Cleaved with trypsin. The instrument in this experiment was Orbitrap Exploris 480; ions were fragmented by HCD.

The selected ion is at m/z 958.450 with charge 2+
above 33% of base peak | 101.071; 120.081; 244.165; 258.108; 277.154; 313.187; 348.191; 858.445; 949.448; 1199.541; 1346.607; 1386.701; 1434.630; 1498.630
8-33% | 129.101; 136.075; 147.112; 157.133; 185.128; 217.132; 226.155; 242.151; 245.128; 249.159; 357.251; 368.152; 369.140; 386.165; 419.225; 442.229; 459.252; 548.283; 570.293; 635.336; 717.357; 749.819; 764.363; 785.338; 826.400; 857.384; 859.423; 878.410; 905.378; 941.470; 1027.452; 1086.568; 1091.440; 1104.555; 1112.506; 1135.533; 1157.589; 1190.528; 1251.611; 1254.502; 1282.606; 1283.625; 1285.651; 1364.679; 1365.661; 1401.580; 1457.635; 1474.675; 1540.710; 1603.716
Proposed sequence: ALQEQFSYANEMM[+15.9949]IPK
Conf.: uncertain
Alternatives: ALQEQFSYANEM[+15.9949]MIPK (uncertain)
Localization is not certain.
Peaks accounted for under the best match: 147.112 (y1), 244.165 (y2), 357.251 (y3), 764.363 (y6), 878.410 (y7), 949.448 (y8), 1112.506 (y9), 1199.541 (y10), 1346.607 (y11), 1474.675 (y12), 1603.716 (y13), 185.128 (b2), 313.187 (b3), 442.229 (b4), 570.293 (b5), 717.357 (b6), 129.101 (y1-H2O), 226.155 (y2-H2O), 1282.606 (y11-CH4SO), 1457.635 (y12-NH3), 857.384 (y14-H2O^2+), 157.133 (a2), 242.151 (LQ internal), 258.108 (QE internal), 386.165 (QEQ internal), 101.071 (immonium Q), 120.081 (immonium F), 136.075 (immonium Y)